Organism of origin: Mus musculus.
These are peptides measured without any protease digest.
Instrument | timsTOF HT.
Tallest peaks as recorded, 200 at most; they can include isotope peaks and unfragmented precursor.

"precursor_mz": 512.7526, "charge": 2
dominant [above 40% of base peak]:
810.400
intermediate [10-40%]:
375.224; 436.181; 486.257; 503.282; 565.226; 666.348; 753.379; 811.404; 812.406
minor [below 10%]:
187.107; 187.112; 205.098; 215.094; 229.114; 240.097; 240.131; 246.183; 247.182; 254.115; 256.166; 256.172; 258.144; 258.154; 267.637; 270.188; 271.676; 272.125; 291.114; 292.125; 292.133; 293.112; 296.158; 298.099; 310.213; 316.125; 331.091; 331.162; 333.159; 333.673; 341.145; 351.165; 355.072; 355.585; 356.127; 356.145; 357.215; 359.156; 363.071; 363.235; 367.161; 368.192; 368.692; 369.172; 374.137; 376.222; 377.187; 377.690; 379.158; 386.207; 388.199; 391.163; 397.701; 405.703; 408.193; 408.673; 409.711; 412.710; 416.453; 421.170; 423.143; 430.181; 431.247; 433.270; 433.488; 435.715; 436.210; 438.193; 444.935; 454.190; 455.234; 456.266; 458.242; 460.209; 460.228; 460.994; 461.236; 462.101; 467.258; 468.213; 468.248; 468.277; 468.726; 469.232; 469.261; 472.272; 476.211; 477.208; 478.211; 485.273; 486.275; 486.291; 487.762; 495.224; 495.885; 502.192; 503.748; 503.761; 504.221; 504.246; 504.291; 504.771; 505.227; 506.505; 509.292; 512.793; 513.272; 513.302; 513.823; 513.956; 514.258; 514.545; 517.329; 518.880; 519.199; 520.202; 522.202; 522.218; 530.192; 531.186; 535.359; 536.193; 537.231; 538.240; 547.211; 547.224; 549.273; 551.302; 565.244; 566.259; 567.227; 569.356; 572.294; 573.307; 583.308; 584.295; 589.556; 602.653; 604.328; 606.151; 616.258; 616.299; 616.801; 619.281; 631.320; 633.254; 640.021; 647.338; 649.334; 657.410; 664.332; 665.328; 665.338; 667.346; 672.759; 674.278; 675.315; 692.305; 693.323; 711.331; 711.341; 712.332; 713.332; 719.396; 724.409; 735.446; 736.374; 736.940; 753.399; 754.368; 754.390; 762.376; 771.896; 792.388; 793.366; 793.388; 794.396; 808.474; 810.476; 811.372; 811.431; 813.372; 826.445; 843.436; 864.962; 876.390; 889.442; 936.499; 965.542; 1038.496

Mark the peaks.
246.183 y2 +KV, 375.224 y3 +E, 503.282 y4 +Q, 666.348 y5 +Y, 333.673 y5²⁺, 753.379 y6 +S, 377.187 y6²⁺, 810.400 y7 +G, 405.703 y7²⁺, 455.234 y8²⁺ +V, 272.125 b3 +DVG, 359.156 b4 +S, 522.218 b5 +Y, 357.215 y3-H2O, 485.273 y4-H2O, 486.257 y4-NH3, 368.192 y6-H2O²⁺, 792.388 y7-H2O, 793.366 y7-NH3, 254.115 b3-H2O, 341.145 b4-H2O, 633.254 b6-NH3, 187.107 a2, 331.162 a4, 503.748 prec-H2O²⁺, 258.144 internal EK, 386.207 internal QEK, 421.170 internal YQE, 436.181 internal GSYQ, 368.692 y6-H2O²⁺ 13C, 486.275 y4-H2O 13C, 667.346 y5 13C, 811.404 y7 13C, 812.406 y7 13C2

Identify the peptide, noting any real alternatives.
DVGSYQEKV, very strong

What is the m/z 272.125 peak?
The ion b3 gives the peak at m/z 272.125; it corresponds to the first 3 residues (DVG), charge 1+.

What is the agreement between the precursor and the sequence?
The expected m/z is 512.7509, making the error +3.3 ppm.

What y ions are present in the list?
y2, y3, y4, y5, y6, y7 and y8.

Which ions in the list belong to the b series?
b3, b4 and b5.